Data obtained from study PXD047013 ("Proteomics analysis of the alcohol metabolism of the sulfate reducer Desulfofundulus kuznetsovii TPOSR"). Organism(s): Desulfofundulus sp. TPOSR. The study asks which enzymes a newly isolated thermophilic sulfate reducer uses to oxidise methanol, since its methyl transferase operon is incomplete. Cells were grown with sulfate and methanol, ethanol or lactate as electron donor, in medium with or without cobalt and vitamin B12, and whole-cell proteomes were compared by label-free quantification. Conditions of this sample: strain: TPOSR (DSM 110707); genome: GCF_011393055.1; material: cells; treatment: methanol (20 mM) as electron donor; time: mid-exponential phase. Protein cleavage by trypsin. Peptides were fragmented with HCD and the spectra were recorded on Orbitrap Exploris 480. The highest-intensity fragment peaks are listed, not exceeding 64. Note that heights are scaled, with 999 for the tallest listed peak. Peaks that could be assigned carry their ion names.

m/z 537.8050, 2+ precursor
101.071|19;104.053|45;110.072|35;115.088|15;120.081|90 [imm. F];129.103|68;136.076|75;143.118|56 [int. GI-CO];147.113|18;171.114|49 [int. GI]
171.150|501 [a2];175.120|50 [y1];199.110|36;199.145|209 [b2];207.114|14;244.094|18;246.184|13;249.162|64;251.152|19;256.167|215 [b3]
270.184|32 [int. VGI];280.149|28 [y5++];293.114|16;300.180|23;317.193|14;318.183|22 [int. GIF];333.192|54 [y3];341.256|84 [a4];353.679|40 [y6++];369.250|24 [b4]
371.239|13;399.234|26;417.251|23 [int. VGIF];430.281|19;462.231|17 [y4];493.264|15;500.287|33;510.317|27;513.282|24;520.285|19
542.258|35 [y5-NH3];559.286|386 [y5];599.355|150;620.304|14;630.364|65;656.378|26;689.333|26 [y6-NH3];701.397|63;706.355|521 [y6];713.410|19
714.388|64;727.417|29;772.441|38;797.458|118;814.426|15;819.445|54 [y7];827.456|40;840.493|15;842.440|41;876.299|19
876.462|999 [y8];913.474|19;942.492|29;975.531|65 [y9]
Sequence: VVGIFPEGTR (almost certain)
PTMs: none
Elemental formula: C49H79N13O14
Precursor error: +7.9 ppm
Explained intensity: 71%
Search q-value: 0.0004
Order not shown by the fragments: G8-T9